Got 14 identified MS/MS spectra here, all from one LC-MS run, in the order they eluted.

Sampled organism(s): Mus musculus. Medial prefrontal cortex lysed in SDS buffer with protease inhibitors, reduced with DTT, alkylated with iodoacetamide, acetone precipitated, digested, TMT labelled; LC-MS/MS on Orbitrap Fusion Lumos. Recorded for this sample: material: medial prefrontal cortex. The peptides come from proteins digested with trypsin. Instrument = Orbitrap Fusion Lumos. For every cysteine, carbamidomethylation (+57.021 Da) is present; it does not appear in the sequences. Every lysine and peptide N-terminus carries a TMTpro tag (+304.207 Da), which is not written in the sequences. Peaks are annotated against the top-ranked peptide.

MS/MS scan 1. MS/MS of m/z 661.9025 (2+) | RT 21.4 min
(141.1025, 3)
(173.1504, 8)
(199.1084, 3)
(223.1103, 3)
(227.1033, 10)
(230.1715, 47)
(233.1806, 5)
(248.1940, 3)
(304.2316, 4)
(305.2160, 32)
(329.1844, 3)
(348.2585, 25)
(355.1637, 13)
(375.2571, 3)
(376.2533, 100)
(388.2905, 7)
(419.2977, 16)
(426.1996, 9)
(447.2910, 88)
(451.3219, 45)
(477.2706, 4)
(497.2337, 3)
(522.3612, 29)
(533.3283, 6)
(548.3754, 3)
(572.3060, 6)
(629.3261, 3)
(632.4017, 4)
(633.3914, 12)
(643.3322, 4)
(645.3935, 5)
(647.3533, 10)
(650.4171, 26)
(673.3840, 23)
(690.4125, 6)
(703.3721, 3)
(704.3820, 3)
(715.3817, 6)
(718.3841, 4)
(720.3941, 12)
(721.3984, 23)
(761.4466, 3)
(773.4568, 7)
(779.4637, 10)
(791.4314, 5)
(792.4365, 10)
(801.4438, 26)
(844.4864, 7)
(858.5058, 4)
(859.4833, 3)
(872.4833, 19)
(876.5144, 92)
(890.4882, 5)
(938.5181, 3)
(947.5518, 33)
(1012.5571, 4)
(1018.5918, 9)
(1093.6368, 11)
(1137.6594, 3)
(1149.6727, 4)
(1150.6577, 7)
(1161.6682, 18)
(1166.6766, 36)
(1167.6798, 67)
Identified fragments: y1+ at 451.3219, y2+ at 522.3612, y3+ at 650.4171, y4+ at 779.4637, y5+ at 876.5144, y6+ at 947.5518, b1+ at 376.2533, b2+ at 447.2910, b4+ at 673.3840, b5+ at 801.4438, b6+ at 872.4833, y3-NH3+ at 633.3914, y4-H2O+ at 761.4466, y5-H2O+ at 858.5058, y5-NH3+ at 859.4833, a1+ at 348.2585, a2+ at 419.2977, a4+ at 645.3935, a6+ at 844.4864, int(PE-CO) at 199.1084, int(PE) at 227.1033, int(PEQ) at 355.1637, int(APEQ) at 426.1996, tag ion at 305.2160
Match: AAPEQAK
Confidence in the match: confident

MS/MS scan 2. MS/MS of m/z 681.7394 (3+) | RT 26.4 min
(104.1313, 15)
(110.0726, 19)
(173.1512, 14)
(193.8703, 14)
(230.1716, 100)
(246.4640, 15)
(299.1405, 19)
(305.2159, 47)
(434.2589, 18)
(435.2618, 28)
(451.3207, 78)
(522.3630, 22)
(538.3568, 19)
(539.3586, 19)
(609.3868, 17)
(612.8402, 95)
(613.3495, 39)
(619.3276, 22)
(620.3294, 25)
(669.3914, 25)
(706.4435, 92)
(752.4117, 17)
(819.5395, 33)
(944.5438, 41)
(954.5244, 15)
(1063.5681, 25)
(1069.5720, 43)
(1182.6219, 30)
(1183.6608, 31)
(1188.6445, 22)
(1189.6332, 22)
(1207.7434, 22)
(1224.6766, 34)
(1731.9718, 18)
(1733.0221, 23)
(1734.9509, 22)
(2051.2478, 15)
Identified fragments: y1+ at 451.3207, y2+ at 522.3630, y3+ at 609.3868, y4+ at 706.4435, y5+ at 819.5395, b5+ at 1224.6766, b5++ at 612.8402, b6++ at 669.3914, b8-H2O++ at 752.4117, tag ion at 305.2159
Match: NKEEDLPSAK
Confidence in the match: confident

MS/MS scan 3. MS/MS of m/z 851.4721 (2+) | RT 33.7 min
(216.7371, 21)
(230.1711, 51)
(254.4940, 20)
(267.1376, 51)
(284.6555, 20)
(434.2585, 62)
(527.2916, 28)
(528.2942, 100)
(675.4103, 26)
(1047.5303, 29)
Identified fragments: b1+ at 434.2585, b3+ at 675.4103, b6+ at 1047.5303
Match: ELQDQEFGK
Confidence in the match: probable

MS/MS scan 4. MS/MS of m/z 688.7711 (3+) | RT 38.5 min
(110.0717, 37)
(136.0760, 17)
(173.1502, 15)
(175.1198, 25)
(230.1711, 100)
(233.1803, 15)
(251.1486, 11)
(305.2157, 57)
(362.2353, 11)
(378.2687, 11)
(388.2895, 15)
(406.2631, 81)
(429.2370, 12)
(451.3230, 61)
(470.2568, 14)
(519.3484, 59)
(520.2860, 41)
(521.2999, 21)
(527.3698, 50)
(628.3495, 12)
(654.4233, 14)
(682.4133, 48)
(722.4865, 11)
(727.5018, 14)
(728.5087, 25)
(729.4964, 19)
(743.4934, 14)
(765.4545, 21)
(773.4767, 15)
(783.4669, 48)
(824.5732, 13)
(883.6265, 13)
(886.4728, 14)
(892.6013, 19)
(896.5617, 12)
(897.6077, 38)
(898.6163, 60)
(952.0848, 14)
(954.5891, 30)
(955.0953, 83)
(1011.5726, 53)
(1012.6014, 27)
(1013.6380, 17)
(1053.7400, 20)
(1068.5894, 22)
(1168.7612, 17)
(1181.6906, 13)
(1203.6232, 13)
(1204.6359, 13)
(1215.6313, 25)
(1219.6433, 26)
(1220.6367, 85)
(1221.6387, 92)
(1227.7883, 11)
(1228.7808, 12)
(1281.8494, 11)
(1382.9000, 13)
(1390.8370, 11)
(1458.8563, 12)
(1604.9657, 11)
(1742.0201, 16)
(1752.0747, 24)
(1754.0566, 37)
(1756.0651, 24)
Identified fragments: y1+ at 451.3230, y2+ at 883.6265, y4+ at 1053.7400, y4++ at 527.3698, y5+ at 1168.7612, y6+ at 1281.8494, y7+ at 1382.9000, y8++ at 773.4767, b1+ at 406.2631, b2+ at 519.3484, b3+ at 682.4133, b4+ at 783.4669, b5+ at 896.5617, b6+ at 1011.5726, b7+ at 1068.5894, b8+ at 1181.6906, b4-H2O+ at 765.4545, a1+ at 378.2687, a3+ at 654.4233, imm(Y) at 136.0760, tag ion at 305.2157
Match: TIYTIDGLKK
Confidence in the match: confident

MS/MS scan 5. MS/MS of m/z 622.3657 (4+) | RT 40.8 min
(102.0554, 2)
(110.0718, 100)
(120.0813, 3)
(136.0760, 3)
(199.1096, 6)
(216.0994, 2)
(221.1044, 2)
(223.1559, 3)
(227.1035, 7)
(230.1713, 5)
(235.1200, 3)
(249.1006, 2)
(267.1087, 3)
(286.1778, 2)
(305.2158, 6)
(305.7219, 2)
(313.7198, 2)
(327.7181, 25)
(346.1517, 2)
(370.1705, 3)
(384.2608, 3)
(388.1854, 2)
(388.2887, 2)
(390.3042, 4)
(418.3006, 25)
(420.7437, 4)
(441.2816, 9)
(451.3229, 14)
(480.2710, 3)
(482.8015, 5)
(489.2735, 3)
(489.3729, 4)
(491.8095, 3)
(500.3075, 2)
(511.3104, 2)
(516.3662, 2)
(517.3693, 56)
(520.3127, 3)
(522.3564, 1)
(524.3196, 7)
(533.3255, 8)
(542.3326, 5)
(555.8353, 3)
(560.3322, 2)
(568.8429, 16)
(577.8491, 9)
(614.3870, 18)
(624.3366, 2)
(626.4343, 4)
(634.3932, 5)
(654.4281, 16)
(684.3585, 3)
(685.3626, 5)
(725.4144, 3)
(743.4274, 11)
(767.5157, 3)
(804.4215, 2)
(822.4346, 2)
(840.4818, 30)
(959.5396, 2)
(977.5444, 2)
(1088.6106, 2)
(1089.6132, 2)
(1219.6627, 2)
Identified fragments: y1+ at 451.3229, y2+ at 614.3870, y3+ at 743.4274, y4+ at 840.4818, y4++ at 420.7437, y5+ at 977.5444, y5++ at 489.2735, y7+ at 1219.6627, b1+ at 418.3006, b2+ at 517.3693, b3+ at 654.4281, b3++ at 327.7181, b4+ at 767.5157, b4++ at 384.2608, b5++ at 441.2816, b6++ at 491.8095, b7++ at 542.3326, b8++ at 577.8491, b9++ at 634.3932, y3-H2O+ at 725.4144, y5-H2O+ at 959.5396, y5-H2O++ at 480.2710, b6-H2O++ at 482.8015, b7-H2O++ at 533.3255, b8-H2O++ at 568.8429, a1+ at 390.3042, a2+ at 489.3729, a3+ at 626.4343, int(PE-CO) at 199.1096, int(NT) at 216.0994, int(PE) at 227.1035, int(HP) at 235.1200, int(EH-H2O) at 249.1006, int(EH) at 267.1087, int(TAL) at 286.1778, int(NTTA) at 388.1854, imm(E) at 102.0554, imm(H) at 110.0718, imm(Y) at 136.0760, tag ion at 305.2158
Match: LVHINTTALLEHPEYK
Confidence in the match: confident

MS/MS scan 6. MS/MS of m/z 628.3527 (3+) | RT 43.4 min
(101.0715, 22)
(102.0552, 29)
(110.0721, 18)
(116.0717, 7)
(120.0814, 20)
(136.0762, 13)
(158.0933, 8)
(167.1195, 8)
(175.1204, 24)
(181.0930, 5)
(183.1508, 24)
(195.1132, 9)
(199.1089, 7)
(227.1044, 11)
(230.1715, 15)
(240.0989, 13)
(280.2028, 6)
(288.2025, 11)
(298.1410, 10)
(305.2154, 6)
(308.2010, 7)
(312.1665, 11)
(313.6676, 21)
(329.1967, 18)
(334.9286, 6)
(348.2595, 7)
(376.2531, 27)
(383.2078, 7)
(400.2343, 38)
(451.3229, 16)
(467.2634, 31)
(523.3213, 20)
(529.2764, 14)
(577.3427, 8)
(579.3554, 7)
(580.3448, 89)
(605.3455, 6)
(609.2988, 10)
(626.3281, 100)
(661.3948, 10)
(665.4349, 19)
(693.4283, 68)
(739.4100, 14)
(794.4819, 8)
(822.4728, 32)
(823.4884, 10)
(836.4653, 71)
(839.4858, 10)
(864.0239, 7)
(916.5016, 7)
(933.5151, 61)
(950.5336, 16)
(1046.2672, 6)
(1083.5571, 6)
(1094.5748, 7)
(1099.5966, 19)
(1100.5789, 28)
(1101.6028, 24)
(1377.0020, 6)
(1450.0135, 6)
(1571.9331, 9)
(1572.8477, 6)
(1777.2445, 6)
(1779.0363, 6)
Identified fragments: y1+ at 175.1204, y3+ at 329.1967, y4+ at 400.2343, y5+ at 529.2764, y6+ at 626.3281, y6++ at 313.6676, y7+ at 739.4100, y8+ at 836.4653, y9+ at 933.5151, y9++ at 467.2634, b1+ at 376.2531, b2+ at 523.3213, b3+ at 580.3448, b4+ at 693.4283, b5+ at 822.4728, b6+ at 950.5336, y1-NH3+ at 158.0933, y3-NH3+ at 312.1665, y4-NH3+ at 383.2078, y6-NH3+ at 609.2988, y9-NH3+ at 916.5016, a1+ at 348.2595, a4+ at 665.4349, a5+ at 794.4819, int(PP-CO) at 167.1195, int(PP) at 195.1132, int(PE-CO) at 199.1089, int(PE) at 227.1044, int(PEA) at 298.1410, int(PPL) at 308.2010, imm(Q) at 101.0715, imm(E) at 102.0552, imm(F) at 120.0814, tag ion at 305.2154
Match: AFGLEQPPLPEAPGR
Confidence in the match: confident

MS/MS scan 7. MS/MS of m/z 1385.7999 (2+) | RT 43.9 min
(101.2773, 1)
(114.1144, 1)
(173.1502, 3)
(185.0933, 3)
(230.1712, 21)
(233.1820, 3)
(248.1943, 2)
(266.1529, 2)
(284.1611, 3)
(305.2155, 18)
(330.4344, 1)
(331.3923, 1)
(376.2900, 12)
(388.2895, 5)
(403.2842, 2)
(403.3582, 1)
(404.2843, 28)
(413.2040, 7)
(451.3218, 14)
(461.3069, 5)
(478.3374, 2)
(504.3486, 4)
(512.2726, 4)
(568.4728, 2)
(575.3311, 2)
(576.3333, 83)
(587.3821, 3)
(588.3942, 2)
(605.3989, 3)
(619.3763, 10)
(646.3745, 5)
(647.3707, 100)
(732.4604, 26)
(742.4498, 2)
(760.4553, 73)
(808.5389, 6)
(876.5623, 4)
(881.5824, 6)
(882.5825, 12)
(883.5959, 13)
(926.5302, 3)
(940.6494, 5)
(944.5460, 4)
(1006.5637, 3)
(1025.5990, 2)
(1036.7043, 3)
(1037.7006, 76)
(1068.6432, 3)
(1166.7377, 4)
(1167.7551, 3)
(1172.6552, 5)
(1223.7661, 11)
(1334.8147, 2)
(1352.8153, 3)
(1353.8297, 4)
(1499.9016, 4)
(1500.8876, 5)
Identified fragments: y1+ at 451.3218, y3+ at 940.6494, y4+ at 1037.7006, y5+ at 1166.7377, y6+ at 1223.7661, y7+ at 1352.8153, b1+ at 404.2843, b2+ at 461.3069, b3+ at 576.3333, b4+ at 647.3707, b5+ at 760.4553, b7+ at 944.5460, b9+ at 1172.6552, b5-H2O+ at 742.4498, b7-H2O+ at 926.5302, b8-H2O+ at 1025.5990, a1+ at 376.2900, a4+ at 619.3763, a5+ at 732.4604, int(PS) at 185.0933, int(PSV-H2O) at 266.1529, int(PSV) at 284.1611, int(PSVE) at 413.2040, int(PSVEV) at 512.2726, int(PGK) at 587.3821, tag ion at 305.2155, y7+ iso1 at 1353.8297
Match: VGDAIPSVEVFEGEPGKK
Confidence in the match: confident

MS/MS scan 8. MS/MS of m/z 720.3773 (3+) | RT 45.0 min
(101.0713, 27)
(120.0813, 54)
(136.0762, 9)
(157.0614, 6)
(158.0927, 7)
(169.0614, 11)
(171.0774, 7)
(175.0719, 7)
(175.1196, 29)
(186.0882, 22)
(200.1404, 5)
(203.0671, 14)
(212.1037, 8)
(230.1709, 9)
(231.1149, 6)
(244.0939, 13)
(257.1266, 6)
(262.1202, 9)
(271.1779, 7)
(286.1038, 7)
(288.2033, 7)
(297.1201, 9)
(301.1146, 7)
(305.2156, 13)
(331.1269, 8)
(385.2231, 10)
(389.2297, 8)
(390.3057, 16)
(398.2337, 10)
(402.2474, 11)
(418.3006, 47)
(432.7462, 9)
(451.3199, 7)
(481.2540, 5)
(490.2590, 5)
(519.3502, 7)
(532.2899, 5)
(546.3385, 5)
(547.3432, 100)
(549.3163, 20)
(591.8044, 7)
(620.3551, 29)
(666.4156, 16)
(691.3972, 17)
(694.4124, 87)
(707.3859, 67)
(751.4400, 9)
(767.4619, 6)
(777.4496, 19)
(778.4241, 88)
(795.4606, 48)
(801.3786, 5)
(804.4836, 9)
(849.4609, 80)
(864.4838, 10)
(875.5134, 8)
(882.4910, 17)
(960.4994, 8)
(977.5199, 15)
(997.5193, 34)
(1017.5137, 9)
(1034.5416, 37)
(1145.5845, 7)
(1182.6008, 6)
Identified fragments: y1+ at 175.1196, y2+ at 288.2033, y3+ at 402.2474, y4+ at 549.3163, y5+ at 620.3551, y6+ at 707.3859, y7+ at 778.4241, y8+ at 849.4609, y9+ at 977.5199, y10+ at 1034.5416, b1+ at 418.3006, b2+ at 547.3432, b3+ at 694.4124, b4+ at 795.4606, b5+ at 882.4910, b6+ at 997.5193, b8+ at 1182.6008, y1-NH3+ at 158.0927, y2-NH3+ at 271.1779, y3-NH3+ at 385.2231, y4-NH3+ at 532.2899, y9-NH3+ at 960.4994, y10-NH3+ at 1017.5137, y11-NH3+ at 1145.5845, b4-H2O+ at 777.4496, b5-H2O+ at 864.4838, a1+ at 390.3057, a2+ at 519.3502, a3+ at 666.4156, a4+ at 767.4619, int(SD-CO) at 175.0719, int(QG) at 186.0882, int(SD) at 203.0671, int(DQ) at 244.0939, int(GQA) at 257.1266, int(FN) at 262.1202, int(DQG) at 301.1146, int(SDQ) at 331.1269, imm(Q) at 101.0713, imm(F) at 120.0813, tag ion at 305.2156
Match: IEFTSDQGQAASAFNIR
Confidence in the match: confident

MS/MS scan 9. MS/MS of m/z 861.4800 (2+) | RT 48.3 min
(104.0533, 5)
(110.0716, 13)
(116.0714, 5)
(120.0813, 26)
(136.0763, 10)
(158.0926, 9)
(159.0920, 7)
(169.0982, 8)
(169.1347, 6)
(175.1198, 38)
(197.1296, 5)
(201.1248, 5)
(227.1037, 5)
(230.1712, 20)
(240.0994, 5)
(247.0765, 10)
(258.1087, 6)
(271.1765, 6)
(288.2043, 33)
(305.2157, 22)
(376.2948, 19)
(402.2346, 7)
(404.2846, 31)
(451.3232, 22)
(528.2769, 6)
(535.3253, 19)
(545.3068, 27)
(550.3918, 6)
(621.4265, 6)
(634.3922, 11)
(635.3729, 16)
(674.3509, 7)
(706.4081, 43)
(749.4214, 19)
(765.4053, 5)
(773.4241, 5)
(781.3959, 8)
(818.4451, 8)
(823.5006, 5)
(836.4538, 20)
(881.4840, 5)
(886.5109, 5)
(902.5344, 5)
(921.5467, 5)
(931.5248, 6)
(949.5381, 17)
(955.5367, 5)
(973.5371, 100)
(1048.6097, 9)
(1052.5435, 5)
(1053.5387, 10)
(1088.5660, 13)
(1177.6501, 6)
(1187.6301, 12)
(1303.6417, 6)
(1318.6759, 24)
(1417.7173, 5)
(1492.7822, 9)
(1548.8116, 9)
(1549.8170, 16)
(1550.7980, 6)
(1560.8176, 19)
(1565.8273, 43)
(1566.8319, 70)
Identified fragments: y1+ at 175.1198, y2+ at 288.2043, y4+ at 545.3068, y5+ at 674.3509, y6+ at 773.4241, y7+ at 886.5109, y8+ at 973.5371, y9+ at 1088.5660, y10+ at 1187.6301, y11+ at 1318.6759, b1+ at 404.2846, b2+ at 535.3253, b3+ at 634.3922, b4+ at 749.4214, b5+ at 836.4538, b6+ at 949.5381, b7+ at 1048.6097, b8+ at 1177.6501, y1-NH3+ at 158.0926, y2-NH3+ at 271.1765, y4-NH3+ at 528.2769, b5-H2O+ at 818.4451, b6-H2O+ at 931.5248, b10-NH3+ at 1417.7173, a6+ at 921.5467, int(SL) at 201.1248, int(EQ-H2O) at 240.0994, int(EQ) at 258.1087, imm(M) at 104.0533, tag ion at 305.2157
Match: VMVDSLVEQEIR
Confidence in the match: confident

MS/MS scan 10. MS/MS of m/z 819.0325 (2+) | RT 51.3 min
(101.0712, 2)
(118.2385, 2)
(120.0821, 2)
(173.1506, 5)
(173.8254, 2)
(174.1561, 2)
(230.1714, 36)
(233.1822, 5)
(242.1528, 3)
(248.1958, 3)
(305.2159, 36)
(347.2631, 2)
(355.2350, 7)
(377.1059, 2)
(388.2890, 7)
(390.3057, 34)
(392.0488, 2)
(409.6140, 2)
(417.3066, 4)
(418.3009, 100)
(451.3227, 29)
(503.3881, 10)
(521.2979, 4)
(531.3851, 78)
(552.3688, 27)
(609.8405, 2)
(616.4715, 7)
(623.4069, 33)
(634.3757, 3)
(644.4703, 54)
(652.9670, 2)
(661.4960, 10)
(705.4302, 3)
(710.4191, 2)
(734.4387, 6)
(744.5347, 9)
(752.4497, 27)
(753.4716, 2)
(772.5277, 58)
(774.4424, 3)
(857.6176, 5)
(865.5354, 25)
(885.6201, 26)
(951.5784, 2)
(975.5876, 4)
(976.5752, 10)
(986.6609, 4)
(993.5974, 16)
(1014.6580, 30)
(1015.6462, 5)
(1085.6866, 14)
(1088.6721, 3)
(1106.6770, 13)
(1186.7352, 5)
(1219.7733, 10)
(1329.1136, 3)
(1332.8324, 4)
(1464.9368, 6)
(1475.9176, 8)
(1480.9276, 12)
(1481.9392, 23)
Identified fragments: y1+ at 451.3227, y2+ at 552.3688, y3+ at 623.4069, y4+ at 752.4497, y5+ at 865.5354, y6+ at 993.5974, y7+ at 1106.6770, y8+ at 1219.7733, b1+ at 418.3009, b2+ at 531.3851, b3+ at 644.4703, b4+ at 772.5277, b5+ at 885.6201, b6+ at 1014.6580, b7+ at 1085.6866, b8+ at 1186.7352, y4-H2O+ at 734.4387, y6-H2O+ at 975.5876, y6-NH3+ at 976.5752, y7-H2O+ at 1088.6721, a1+ at 390.3057, a2+ at 503.3881, a3+ at 616.4715, a4+ at 744.5347, a5+ at 857.6176, a6+ at 986.6609, int(LQ) at 242.1528, int(LLQ) at 355.2350, imm(Q) at 101.0712, tag ion at 305.2159
Match: LLLQLEATK
Confidence in the match: confident

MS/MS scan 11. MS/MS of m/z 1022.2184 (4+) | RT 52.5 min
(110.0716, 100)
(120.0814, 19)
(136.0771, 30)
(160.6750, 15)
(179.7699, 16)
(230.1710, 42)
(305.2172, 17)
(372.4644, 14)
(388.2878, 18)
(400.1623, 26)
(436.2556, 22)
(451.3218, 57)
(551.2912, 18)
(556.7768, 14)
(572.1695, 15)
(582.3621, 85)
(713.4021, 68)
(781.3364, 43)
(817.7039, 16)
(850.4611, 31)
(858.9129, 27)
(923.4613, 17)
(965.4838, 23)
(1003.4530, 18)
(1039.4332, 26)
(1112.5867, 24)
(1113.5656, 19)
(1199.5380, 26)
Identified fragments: y1+ at 451.3218, y2+ at 582.3621, y3+ at 713.4021, y4+ at 850.4611, y5+ at 965.4838, y6++ at 556.7768, b1+ at 436.2556, b2+ at 551.2912, b4+ at 781.3364, b6+ at 1039.4332, b9++ at 858.9129, int(FDH) at 400.1623, imm(H) at 110.0716, imm(F) at 120.0814, imm(Y) at 136.0771, tag ion at 305.2172
Match: MDDDEEMKNQCFGGEYMGEVFDHMMK
Confidence in the match: probable

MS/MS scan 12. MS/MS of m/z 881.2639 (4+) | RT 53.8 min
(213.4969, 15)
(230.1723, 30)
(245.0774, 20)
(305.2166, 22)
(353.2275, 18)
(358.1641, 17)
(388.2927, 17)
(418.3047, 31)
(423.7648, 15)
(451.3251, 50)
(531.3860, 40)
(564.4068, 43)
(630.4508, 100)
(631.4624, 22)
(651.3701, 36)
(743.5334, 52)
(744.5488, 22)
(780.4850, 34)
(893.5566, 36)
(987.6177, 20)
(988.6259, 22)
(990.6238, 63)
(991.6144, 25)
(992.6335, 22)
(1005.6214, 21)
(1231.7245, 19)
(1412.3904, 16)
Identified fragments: y1+ at 451.3251, y2+ at 564.4068, y5+ at 893.5566, y6+ at 990.6238, b1+ at 418.3047, b2+ at 531.3860, b3+ at 630.4508, b4+ at 743.5334, b6+ at 987.6177, int(ED) at 245.0774, int(LED) at 358.1641, tag ion at 305.2166, b6+ iso1 at 988.6259
Match: LLVLEDENANVDEVELKPDTLIK
Confidence in the match: probable

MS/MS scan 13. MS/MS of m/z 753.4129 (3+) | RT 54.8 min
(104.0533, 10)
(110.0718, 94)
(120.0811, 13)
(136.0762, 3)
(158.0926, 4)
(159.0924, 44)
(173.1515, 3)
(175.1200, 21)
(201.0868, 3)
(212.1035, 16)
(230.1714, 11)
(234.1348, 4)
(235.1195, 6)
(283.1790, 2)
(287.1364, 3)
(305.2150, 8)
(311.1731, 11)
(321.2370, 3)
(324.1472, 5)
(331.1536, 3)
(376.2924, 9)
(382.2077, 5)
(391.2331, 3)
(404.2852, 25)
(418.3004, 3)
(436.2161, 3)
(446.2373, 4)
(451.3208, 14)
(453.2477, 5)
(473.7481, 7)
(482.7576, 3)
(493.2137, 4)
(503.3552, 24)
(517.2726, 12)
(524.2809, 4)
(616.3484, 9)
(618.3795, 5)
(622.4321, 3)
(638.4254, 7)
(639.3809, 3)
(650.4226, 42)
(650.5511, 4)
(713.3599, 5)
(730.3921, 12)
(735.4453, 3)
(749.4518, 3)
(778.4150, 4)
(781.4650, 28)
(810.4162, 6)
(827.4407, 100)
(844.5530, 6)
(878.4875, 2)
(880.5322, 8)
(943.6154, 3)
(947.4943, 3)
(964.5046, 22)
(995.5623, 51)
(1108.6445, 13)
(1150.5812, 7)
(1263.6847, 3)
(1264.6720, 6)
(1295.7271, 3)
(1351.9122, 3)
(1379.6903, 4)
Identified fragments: y1+ at 175.1200, y4+ at 446.2373, y5+ at 517.2726, y6+ at 616.3484, y7+ at 730.3921, y8+ at 827.4407, y9+ at 964.5046, y9++ at 482.7576, y10+ at 1150.5812, b1+ at 404.2852, b2+ at 503.3552, b3+ at 650.4226, b4+ at 781.4650, b5+ at 880.5322, b6+ at 995.5623, b7+ at 1108.6445, y1-NH3+ at 158.0926, y2-NH3+ at 287.1364, y7-NH3+ at 713.3599, y8-NH3+ at 810.4162, y9-H2O++ at 473.7481, a1+ at 376.2924, a3+ at 622.4321, int(AE) at 201.0868, int(PN) at 212.1035, int(HP) at 235.1195, int(PNV) at 311.1731, int(WH) at 324.1472, int(PNVA) at 382.2077, int(PNVAA) at 453.2477, int(FMVD) at 493.2137, imm(M) at 104.0533, imm(H) at 110.0718, imm(F) at 120.0811, imm(W) at 159.0924, tag ion at 305.2150
Match: VVFMVDLWHPNVAAAER
Confidence in the match: confident

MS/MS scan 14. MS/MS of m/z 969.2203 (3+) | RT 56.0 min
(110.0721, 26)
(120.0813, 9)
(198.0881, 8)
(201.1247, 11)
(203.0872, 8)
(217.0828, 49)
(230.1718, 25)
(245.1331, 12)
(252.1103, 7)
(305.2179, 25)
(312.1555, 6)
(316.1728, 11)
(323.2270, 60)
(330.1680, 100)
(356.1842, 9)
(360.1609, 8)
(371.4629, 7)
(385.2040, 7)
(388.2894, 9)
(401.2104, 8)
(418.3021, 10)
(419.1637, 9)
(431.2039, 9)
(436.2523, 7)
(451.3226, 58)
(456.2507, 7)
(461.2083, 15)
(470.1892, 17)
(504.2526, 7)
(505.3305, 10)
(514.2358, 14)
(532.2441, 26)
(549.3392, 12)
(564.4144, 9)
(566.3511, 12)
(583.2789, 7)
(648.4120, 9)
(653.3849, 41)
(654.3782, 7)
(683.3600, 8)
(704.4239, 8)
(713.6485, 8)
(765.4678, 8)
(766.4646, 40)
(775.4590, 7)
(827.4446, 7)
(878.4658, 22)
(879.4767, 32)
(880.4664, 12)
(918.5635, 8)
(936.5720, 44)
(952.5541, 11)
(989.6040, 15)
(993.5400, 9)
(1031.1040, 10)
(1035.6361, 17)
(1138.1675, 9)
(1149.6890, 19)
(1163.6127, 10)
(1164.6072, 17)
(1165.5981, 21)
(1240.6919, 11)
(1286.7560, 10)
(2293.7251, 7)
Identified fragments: y1+ at 451.3226, y2+ at 566.3511, y3+ at 653.3849, y4+ at 766.4646, y6+ at 936.5720, y7+ at 1035.6361, y8+ at 1149.6890, y9+ at 1286.7560, y6-H2O+ at 918.5635, int(LMA) at 316.1728, int(DLM) at 360.1609, imm(H) at 110.0721, tag ion at 305.2179
Match: TDLMAVTLAQSLAHNVGIISDK
Confidence in the match: probable